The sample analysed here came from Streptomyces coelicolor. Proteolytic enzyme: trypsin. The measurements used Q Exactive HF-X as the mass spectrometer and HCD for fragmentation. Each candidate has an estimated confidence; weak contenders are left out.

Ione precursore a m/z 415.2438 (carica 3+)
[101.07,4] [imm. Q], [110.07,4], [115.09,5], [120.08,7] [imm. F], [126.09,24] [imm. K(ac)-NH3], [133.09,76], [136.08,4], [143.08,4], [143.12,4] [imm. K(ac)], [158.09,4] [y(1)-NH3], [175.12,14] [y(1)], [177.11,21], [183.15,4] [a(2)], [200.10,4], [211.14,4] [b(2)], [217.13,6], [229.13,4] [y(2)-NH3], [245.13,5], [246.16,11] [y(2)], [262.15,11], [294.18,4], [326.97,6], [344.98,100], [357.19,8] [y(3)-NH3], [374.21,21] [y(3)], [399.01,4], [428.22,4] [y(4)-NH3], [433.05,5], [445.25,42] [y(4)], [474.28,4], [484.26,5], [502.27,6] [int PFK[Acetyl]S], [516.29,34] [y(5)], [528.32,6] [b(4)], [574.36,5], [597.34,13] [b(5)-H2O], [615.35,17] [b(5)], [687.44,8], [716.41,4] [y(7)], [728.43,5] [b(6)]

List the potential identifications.
LPFK[Acetyl]SLAAQAR
Confidence: 99%